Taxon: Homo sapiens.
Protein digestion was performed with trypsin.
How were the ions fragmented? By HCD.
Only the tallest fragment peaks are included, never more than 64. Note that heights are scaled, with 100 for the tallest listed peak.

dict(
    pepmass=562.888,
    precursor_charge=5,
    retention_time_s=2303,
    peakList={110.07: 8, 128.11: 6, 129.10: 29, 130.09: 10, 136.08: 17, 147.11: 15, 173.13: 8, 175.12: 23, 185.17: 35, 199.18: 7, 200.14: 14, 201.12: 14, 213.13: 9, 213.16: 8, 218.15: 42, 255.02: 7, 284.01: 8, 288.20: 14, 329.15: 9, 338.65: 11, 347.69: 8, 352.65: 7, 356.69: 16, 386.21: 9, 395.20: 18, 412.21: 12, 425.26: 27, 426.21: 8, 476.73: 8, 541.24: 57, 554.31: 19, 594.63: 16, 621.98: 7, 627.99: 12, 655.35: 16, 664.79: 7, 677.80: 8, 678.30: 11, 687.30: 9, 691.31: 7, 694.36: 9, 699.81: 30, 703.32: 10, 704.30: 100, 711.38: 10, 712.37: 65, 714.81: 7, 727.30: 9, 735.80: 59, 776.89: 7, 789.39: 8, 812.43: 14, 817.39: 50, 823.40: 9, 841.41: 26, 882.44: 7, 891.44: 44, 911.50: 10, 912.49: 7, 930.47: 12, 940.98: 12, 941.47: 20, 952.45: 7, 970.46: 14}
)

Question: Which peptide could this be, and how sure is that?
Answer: N[+0.9840]GRPDYIIVTQRPLTDEEGTEHLR
Chance of being right: 0.99

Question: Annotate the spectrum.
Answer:
y1: 175.12
y2: 288.20
y3: 425.26
y3^2: 213.13
y4: 554.31
y5: 655.35
y6: 712.37
y6^2: 356.69
y7: 841.41
y8: 970.46
y13^2: 776.89
y15^2: 891.44
y15^3: 594.63
y16^2: 940.98
b3: 329.15
b4: 426.21
b5: 541.24
b6: 704.30
b6^2: 352.65
b7: 817.39
b8: 930.47
y6-H2O: 694.36
y6-H2O^2: 347.69
y7-H2O: 823.40
y7-H2O^2: 412.21
y8-H2O: 952.45
y8-H2O^2: 476.73
y15-H2O^2: 882.44
a7: 789.39
internal VT-CO: 173.13
internal IV-CO: 185.17
internal VT: 201.12
internal IV: 213.16
internal TQR: 386.21
Imm-H: 110.07
Imm-Y: 136.08
y16^2 iso1: 941.47

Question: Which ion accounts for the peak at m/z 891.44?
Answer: The m/z 891.44 peak is y15^2, meaning the last 15 residues (TQRPLTDEEGTEHLR), charge 2+.

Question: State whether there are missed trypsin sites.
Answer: None.